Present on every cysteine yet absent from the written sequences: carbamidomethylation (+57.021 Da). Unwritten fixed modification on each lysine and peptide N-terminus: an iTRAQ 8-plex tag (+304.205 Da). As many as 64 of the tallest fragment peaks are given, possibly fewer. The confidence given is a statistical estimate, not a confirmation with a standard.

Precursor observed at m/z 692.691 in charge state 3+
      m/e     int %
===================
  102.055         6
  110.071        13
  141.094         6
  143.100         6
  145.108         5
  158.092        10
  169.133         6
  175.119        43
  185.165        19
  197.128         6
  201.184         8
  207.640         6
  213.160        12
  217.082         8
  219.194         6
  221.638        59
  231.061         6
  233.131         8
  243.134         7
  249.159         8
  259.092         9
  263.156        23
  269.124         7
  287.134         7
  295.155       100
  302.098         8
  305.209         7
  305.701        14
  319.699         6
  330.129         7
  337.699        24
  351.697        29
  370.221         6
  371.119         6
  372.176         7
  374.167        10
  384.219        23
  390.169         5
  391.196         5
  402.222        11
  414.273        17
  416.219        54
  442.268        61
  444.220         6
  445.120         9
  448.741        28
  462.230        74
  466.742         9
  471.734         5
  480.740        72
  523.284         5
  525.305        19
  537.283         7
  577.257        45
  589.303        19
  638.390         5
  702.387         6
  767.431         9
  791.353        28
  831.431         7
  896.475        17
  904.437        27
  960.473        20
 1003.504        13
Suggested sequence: HM[Oxidation]IEEIVLVDDASER
Estimated probability: 99%
Other contenders: none
Modifications: oxidation on M2
Theoretical neutral mass: 2075.0512 Da
Matched intensity: 79%
Bond coverage: 12 of 14
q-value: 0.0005
Measured neutral mass: 2075.051 Da
Identified fragments: y(1)+ +R = 175.119 | y(3)+ +SE = 391.196 | y(4)+ +A = 462.230 | y(5)+ +D = 577.257 | y(7)+ +VD = 791.353 | y(8)+ +L = 904.437 | y(9)+ +V = 1003.504 | b(1)+ +H = 442.268 | b(1)++ = 221.638 | b(2)+ +M[Oxidation] = 589.303 | b(2)++ = 295.155 | b(3)+ +I = 702.387 | b(3)++ = 351.697 | b(4)+ +E = 831.431 | b(4)++ = 416.219 | b(5)+ +E = 960.473 | b(5)++ = 480.740 | b(6)++ +I = 537.283 | y(1)-NH3+ = 158.092 | y(2)-NH3+ = 287.134 | y(3)-NH3+ = 374.167 | y(4)-H2O+ = 444.220 | b(2)-CH4SO+ = 525.305 | b(3)-CH4SO+ = 638.390 | b(4)-CH4SO+ = 767.431 | b(5)-CH4SO+ = 896.475 | b(5)-H2O++ = 471.734 | a(1)+ = 414.273 | internal IV-CO = 185.165 | internal IV = 213.160 | internal SE = 217.082 | internal DD = 231.061 | internal IE = 243.134 | internal EE = 259.092 | internal DDA = 302.098 | internal VDD = 330.129 | internal IEE = 372.176 | internal M[Oxidation]IE = 390.169 | Imm-E = 102.055 | Imm-H = 110.071 | cleaved tag = 305.209

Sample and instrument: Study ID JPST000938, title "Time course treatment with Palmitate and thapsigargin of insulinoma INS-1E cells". The sample under study is from Rattus rattus. Experimental condition: material: INS-1E insulinoma cells; strain: INS-1E. The proteins were cleaved with trypsin. Mass spectrometer: LTQ Orbitrap Velos. Fragmentation method: HCD.